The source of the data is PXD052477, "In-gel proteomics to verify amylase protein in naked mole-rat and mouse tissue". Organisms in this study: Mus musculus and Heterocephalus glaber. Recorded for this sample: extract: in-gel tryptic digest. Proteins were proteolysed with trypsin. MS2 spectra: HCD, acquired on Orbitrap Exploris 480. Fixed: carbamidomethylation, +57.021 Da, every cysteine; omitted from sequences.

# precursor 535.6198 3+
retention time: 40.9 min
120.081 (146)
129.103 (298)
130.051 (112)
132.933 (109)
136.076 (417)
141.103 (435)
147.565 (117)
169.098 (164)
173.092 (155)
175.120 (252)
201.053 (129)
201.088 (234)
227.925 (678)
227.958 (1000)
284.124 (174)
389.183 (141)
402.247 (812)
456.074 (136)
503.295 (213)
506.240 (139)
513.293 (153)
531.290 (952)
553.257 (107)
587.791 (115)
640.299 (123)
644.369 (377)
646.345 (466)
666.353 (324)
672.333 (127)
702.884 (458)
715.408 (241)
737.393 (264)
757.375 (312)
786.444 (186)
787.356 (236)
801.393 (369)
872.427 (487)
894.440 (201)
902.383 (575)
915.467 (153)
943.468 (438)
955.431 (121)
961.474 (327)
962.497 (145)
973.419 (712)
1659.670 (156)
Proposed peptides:
  EALGRYEAALEGAVR (0.99)
PTMs: none
Monoisotopic mass: 1603.8318 Da
Precursor error: +3.6 ppm
Explained intensity: 45%
Cleavages seen: 8 of 14
Precursor neutral mass: 1603.838 Da
Residues the ladder does not order: E1-A2, G4-E7, G12-V14
Fragment ions: 175.120 y(1); 402.247 y(4); 531.290 y(5); 644.369 y(6); 715.408 y(7); 786.444 y(8); 646.345 y(12)^2+; 702.884 y(13)^2+; 201.088 b(2); 961.474 b(9); 801.393 b(7)-H2O; 872.427 b(8)-H2O; 943.468 b(9)-H2O; 173.092 a(2); 506.240 int(GRYE); 136.076 Imm-Y